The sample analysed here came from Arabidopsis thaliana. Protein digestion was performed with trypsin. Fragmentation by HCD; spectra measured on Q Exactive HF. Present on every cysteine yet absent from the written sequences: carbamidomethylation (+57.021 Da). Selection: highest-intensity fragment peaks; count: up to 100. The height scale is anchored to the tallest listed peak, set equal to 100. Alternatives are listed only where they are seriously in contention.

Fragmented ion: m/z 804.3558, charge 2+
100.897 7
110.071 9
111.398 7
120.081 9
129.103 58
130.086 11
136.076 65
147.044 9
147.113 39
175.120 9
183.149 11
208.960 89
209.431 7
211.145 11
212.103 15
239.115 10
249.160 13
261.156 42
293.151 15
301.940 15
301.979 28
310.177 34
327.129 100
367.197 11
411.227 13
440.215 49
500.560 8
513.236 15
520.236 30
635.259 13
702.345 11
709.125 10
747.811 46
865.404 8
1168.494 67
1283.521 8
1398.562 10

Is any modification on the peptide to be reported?
Negative.

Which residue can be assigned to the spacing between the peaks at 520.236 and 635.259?
A difference of 115.023 is observed; it matches aspartate (D), residue mass 115.027.

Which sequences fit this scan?
IPNDPSWYDSGDNK
Assignment confidence: 99%
Competing matches: none found

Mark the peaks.
y1-H2O 129.103; y1-NH3 130.086; immonium Y 136.076; y1 147.113; a2 183.149; b2 211.145; internal PN 212.103; y2 261.156; internal PND 327.129; b4 440.215; y5 520.236; y6 635.259; y13++ 747.811; y10 1168.494; y11 1283.521